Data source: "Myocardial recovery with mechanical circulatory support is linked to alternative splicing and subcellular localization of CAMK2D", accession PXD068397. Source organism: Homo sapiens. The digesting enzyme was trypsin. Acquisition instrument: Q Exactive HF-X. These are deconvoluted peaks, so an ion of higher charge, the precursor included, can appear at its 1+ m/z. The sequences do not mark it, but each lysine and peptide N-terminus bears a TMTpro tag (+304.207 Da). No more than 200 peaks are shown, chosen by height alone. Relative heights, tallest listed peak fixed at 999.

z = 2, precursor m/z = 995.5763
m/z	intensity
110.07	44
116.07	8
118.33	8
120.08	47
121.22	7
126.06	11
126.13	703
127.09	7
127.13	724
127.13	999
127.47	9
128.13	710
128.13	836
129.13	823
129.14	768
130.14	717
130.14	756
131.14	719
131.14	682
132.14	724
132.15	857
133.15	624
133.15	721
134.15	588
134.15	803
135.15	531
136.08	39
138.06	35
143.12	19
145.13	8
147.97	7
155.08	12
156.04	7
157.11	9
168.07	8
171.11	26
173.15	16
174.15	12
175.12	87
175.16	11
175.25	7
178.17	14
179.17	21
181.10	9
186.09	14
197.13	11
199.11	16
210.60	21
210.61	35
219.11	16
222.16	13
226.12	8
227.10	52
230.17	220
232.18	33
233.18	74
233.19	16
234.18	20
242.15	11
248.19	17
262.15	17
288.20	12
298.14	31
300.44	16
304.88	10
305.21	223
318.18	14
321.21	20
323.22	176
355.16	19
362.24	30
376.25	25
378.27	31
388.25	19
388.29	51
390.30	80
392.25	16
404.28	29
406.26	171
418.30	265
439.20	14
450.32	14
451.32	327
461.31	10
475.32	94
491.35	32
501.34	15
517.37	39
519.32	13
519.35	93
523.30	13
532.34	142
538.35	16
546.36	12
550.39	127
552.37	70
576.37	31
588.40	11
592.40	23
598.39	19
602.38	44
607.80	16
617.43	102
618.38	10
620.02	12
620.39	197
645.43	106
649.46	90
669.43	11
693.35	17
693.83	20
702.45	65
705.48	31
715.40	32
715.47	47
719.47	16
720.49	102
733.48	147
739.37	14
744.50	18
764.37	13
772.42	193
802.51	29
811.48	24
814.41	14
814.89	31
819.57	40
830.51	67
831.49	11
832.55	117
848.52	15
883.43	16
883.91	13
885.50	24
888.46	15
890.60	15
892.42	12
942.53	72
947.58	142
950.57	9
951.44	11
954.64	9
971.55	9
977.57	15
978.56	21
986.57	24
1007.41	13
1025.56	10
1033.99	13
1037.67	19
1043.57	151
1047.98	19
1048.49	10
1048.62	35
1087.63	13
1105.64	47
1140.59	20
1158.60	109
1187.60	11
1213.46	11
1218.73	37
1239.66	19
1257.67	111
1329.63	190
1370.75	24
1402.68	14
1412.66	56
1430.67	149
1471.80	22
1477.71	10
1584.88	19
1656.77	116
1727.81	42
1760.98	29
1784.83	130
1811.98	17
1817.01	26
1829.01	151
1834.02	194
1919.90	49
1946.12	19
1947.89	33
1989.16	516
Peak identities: 127.13 (reporter ion); 132.15 (reporter ion); 128.13 (reporter ion); 129.13 (reporter ion); 134.15 (reporter ion); 129.14 (reporter ion); 130.14 (reporter ion); 127.13 (reporter ion); 132.14 (reporter ion); 133.15 (reporter ion); 131.14 (reporter ion); 130.14 (reporter ion); 128.13 (reporter ion); 126.13 (reporter ion); 131.14 (reporter ion); 133.15 (reporter ion); 134.15 (reporter ion); 135.15 (reporter ion); 451.32 (y1); 305.21 (tag ion); 620.39 (b3); 772.42 (y4); 406.26 (b1); 1043.57 (y7); 733.48 (b4); 947.58 (b6); 832.55 (b5); 1257.67 (y9); 1158.60 (y8); 519.35 (b2); 942.53 (y6); 552.37 (y2); 1105.64 (b8); 715.47 (b4-H2O); 602.38 (b3-H2O); 1218.73 (b9); 1048.62 (b7); 715.40 (y3); 491.35 (a2); 705.48 (a4); 378.27 (a1); 1370.75 (y10); 885.50 (y5); 986.57 (precursor-H2O(2+)); 592.40 (a3); 1471.80 (y11); 1140.59 (y8-H2O); 1584.88 (y12); 1239.66 (y9-H2O); 501.34 (b2-H2O); 1087.63 (b8-H2O); 1025.56 (y7-H2O)
Best candidate: TLTIVDTGIGM(diox)TK
Conf.: tentative
Runners-up: TLTLVDTGIGM(diox)TK - tentative
The sequence fits with Ile and with Leu.
Neutral mass: 1989.138 Da